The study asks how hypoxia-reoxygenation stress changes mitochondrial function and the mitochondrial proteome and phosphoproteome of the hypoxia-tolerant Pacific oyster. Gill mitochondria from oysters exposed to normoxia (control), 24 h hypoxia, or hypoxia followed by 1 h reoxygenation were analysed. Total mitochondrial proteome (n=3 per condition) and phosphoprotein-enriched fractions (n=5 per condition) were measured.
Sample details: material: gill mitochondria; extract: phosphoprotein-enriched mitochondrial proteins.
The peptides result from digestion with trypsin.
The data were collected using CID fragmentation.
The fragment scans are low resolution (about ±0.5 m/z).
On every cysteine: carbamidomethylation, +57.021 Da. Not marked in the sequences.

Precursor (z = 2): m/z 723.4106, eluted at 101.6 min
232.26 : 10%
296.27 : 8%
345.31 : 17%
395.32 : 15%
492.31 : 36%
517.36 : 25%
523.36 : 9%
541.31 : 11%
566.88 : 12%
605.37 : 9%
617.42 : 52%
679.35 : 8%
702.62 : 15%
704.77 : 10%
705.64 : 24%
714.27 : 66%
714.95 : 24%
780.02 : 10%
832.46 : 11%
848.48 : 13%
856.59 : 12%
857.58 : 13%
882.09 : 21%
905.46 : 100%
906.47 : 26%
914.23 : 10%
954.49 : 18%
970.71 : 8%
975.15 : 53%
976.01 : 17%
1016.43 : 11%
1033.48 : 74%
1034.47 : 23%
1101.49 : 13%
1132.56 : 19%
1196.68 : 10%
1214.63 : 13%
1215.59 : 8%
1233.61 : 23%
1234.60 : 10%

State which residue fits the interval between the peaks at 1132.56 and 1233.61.
Difference 101.05, in line with threonine (T) (residue mass 101.05).

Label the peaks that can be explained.
296.27: b3-H2O
345.31: y3
395.32: b4-H2O
492.31: y4
517.36: y9++
523.36: b5-H2O
541.31: b5
566.88: y10++
605.37: y5
617.42: y11++
714.27: precursor-H2O++
848.48: y7
905.46: y8
906.47: y8 13C
954.49: b9
1033.48: y9
1034.47: y9 13C
1101.49: b10
1132.56: y10
1196.68: b11-H2O
1214.63: b11
1233.61: y11
1234.60: y11 13C

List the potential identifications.
LVTVQGENLFLGR [almost certain]

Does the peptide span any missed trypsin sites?
Missed sites: 0.

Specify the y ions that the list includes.
y3, y4, y5, y7, y8, y9, y10 and y11.

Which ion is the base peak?
That's y8 at m/z 905.46, in other words the last 8 residues (GENLFLGR), charge 1+.

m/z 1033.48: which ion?
m/z 1033.48: y9, the last 9 residues (QGENLFLGR), charge 1+.